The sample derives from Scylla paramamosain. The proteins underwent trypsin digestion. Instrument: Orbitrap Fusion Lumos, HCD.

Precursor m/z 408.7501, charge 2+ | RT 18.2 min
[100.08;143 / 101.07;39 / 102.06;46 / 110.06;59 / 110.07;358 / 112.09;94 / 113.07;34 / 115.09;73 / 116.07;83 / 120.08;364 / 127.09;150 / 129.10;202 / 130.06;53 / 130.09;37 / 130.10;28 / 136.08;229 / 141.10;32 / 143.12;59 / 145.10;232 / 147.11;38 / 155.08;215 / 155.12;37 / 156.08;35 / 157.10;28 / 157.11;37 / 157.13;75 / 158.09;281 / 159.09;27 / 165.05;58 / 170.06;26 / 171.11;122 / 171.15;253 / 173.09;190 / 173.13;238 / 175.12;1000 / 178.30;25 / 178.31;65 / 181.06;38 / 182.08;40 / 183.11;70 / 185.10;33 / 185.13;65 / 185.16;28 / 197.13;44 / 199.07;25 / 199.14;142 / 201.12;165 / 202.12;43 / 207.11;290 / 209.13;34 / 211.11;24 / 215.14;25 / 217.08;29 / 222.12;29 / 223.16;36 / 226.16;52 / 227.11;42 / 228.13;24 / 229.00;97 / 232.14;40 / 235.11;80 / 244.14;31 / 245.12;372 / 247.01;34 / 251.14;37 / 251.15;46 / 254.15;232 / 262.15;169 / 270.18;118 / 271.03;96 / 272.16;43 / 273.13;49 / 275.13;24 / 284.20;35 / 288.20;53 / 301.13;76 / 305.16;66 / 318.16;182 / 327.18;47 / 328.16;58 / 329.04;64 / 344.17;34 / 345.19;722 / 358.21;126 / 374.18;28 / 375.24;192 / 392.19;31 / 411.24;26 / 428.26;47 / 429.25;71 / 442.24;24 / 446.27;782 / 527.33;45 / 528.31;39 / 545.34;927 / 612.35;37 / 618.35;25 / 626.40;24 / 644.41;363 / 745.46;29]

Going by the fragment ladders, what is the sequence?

Precursor (2+) at m/z 408.7501: neutral mass 815.486 Da.

Reading from the C-terminal end, the y series starts at water plus a proton (19.018):
y1 175.12: +156.10 = R
y2 262.15: +87.03 = S
y3 375.24: +113.09 = L/I
y4 446.27: +71.03 = A
y5 545.34: +99.07 = V
y6 644.41: +99.07 = V
y7 745.46: +101.05 = T
From the last y ion to the intact peptide (MH+): 71.03 = A

b ladder, starting at 1.007 for a proton, read from the N-terminus:
b2 173.09: +172.08 = tentatively A + T, order unknown
b3 272.16: +99.07 = V

The match is the peptide ATVVALSR. Its calculated mass is 815.487 Da. These steps cannot tell L from I.

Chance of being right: 99%
Ions assigned:
- 112.09: immonium R-NH3
- 143.12: internal-VA-CO
- 145.10: a2
- 155.08: b2-H2O
- 157.11: y1-H2O
- 157.13: internal-AL-CO
- 158.09: y1-NH3
- 171.11: internal-VA
- 171.15: internal-VV-CO
- 173.09: b2
- 173.13: internal-TV-CO
- 175.12: y1
- 183.11: internal-TV-H2O
- 185.13: internal-AL
- 199.14: internal-VV
- 201.12: internal-TV
- 244.14: y2-H2O
- 245.12: y2-NH3
- 254.15: b3-H2O
- 262.15: y2
- 270.18: internal-VVA
- 272.16: b3
- 284.20: internal-VAL
- 358.21: y3-NH3
- 375.24: y3
- 428.26: y4-H2O
- 429.25: y4-NH3
- 446.27: y4
- 527.33: y5-H2O
- 528.31: y5-NH3
- 545.34: y5
- 626.40: y6-H2O
- 644.41: y6
- 745.46: y7